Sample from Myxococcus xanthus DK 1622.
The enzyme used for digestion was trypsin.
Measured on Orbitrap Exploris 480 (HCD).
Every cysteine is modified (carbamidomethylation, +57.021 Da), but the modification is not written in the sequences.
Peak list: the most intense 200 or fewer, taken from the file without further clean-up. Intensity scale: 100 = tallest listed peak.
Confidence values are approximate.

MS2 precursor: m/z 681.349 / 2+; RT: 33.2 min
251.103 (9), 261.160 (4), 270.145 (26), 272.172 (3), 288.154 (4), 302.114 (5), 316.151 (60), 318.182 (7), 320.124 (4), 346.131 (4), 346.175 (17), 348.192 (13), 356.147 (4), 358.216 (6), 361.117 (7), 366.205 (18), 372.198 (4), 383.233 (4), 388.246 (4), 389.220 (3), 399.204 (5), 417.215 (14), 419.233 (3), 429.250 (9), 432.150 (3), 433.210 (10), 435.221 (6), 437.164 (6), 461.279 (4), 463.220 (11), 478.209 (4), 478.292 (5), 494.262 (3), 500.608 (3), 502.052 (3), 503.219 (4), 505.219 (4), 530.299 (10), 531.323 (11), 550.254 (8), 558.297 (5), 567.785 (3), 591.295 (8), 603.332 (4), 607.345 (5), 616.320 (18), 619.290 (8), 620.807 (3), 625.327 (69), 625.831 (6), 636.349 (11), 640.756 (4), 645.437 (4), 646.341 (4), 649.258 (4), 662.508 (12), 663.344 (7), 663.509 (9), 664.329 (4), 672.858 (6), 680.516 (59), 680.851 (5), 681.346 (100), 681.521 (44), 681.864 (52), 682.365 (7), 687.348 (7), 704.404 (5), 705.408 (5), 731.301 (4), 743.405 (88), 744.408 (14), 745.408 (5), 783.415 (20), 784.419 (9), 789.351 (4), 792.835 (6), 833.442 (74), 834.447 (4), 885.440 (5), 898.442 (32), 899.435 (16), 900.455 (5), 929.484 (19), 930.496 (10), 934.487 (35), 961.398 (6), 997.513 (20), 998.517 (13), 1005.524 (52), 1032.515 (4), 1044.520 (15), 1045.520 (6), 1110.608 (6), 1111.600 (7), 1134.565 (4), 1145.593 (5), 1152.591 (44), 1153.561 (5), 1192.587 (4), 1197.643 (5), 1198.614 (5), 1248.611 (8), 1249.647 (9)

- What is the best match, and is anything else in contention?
  IGFDWPDVASVR [99%]

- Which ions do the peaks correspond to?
  318.182 = b3 | 433.210 = b4 | 531.323 = y5 | 591.295 = a5 | 619.290 = b5 | 646.341 = y6 | 681.346 = precursor²⁺ | 743.405 = y7 | 744.408 = y7 iso1 | 745.408 = y7 iso2 | 929.484 = y8 | 1044.520 = y9 | 1045.520 = y9 iso1 | 1248.611 = y11